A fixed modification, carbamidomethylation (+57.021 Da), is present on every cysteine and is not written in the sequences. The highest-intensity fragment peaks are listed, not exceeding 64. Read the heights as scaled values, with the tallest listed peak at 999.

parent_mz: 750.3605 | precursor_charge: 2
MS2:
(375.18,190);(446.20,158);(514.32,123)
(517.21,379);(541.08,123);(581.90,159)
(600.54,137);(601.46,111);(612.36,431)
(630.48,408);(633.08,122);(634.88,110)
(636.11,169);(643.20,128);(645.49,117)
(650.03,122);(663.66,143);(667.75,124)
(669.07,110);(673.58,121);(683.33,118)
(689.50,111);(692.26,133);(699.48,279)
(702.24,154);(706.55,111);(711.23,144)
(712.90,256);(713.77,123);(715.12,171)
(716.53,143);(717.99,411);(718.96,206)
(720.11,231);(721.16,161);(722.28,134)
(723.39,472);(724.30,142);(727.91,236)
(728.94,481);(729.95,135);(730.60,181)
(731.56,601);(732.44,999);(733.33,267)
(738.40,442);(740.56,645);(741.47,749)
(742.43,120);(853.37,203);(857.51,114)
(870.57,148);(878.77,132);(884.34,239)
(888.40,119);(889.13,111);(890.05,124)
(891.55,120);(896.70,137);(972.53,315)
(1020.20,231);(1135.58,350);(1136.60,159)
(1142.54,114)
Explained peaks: {"375.18": "y_3", "446.20": "y_4", "517.21": "y_5", "630.48": "y_6", "643.20": "b_5", "650.03": "y_11++", "741.47": "p-H2O++", "853.37": "b_7-NH3", "857.51": "y_8", "972.53": "y_9", "1135.58": "y_10", "1136.60": "y_10 isotope"}
Possible identities:
  SNYYDNLLAAEAR - almost certain, 99%
Formula: C65H98N18O23
Calculated mass: 1498.7052 Da
Error: +0.8 ppm
Intensity explained: 23%
Backbone bonds with an ion: 8 of 12
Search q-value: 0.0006
Protein match: Ribonuclease (KP509_26G032900, A0A8T2RM75)
Position in protein: 532-544
Protein's organism: Ceratopteris richardii
Precursor neutral mass: 1498.706 Da
Order taken from the database: S1-N2, N6-L7, E11-R13

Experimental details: The specimen is from Ceratopteris richardii. Experimental condition: run type: fraction series; material: frond extract; extract: native extract, size exclusion chromatography. Proteolysis: trypsin. Analysis was carried out on Orbitrap Fusion. Fragments were measured at unit resolution, so match them within 0.5 m/z.